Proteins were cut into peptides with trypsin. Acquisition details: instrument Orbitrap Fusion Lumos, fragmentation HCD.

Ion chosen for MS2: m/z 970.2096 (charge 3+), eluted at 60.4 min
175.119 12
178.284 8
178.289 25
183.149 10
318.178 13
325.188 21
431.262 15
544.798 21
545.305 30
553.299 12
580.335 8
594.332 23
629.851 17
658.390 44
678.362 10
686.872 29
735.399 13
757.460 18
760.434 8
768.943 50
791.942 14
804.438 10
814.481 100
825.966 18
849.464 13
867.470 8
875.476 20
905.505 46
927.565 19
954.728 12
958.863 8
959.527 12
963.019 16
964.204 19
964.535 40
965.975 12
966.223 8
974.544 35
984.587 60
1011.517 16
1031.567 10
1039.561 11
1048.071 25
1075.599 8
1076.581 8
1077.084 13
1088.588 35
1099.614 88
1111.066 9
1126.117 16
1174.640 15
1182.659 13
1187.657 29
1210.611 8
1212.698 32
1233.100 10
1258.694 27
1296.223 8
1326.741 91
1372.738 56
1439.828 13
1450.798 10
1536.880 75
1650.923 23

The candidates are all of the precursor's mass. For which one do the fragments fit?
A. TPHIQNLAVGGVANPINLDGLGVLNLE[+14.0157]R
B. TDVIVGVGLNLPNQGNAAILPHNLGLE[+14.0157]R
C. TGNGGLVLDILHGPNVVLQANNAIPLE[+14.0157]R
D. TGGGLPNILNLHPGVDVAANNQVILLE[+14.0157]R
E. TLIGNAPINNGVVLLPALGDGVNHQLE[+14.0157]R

Answer: A, TPHIQNLAVGGVANPINLDGLGVLNLE[+14.0157]R.

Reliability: 0.90
Identified fragments: y1 at 175.119; y2 at 318.178; y3 at 431.262; y4 at 545.305; y5 at 658.390; y6 at 757.460; y7 at 814.481; y8 at 927.565; y9 at 984.587; y10 at 1099.614; y11 at 1212.698; y12 at 1326.741; y13 at 1439.828; y14 at 1536.880; y14++ at 768.943; y15 at 1650.923; y15++ at 825.966; b7 at 804.438; b8 at 875.476; b9 at 974.544; b10 at 1031.567; b11 at 1088.588; b11++ at 544.798; b12 at 1187.657; b12++ at 594.332; b13 at 1258.694; b13++ at 629.851; b14 at 1372.738; b14++ at 686.872; b15++ at 735.399; b16++ at 791.942; b18++ at 905.505; b19++ at 963.019; b21++ at 1048.071; b22++ at 1076.581; b23++ at 1126.117; b24++ at 1182.659; b26++ at 1296.223; y14-NH3++ at 760.434; y19-NH3++ at 959.527; b14-NH3++ at 678.362; b21-NH3++ at 1039.561; p-H2O+++ at 964.204; p-NH3+++ at 964.535; int NPI at 325.188; int PINLD at 553.299; b22++ isotope at 1077.084